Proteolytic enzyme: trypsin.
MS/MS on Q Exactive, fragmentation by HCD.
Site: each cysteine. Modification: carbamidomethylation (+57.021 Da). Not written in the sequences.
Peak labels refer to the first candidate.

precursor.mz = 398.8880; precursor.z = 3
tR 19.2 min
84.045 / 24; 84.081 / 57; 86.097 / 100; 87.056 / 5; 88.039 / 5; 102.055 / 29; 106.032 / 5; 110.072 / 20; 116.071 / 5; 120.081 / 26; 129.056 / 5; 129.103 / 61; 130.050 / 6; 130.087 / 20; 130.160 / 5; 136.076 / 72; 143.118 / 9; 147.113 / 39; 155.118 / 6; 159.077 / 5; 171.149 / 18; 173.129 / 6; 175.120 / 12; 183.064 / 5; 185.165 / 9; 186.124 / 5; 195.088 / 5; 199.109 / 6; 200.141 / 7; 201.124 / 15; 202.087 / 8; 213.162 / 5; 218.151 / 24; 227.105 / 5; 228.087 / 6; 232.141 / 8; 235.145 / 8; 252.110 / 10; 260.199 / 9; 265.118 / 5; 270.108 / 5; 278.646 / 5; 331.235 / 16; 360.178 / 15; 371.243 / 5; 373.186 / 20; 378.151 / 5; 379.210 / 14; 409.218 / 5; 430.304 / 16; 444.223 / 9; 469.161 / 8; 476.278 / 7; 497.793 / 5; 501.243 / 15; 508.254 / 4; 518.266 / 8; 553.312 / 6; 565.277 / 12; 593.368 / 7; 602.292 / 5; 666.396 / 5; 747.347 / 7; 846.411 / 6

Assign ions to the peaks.
84.08 [imm(K-NH3)], 86.10 [imm(L/I)], 88.04 [imm(D)], 129.10 [y(1)-H2O], 130.09 [y(1)-NH3], 136.08 [imm(Y)], 147.11 [y(1)], 159.08 [GT internal], 185.17 [VI-CO internal], 200.14 [y(2)-H2O], 201.12 [y(2)-NH3], 213.16 [VI internal], 218.15 [y(2)], 265.12 [TY internal], 331.24 [y(3)], 373.19 [b(3)], 430.30 [y(4)], 444.22 [b(4)], 501.24 [b(5)], 593.37 [y(5)], 602.29 [b(6)], 747.35 [b(7)-H2O], 846.41 [b(8)-H2O]

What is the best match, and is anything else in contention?
RTDAGTYVIAK
Chance of being right: 99%

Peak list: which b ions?
b3, b4, b5 and b6.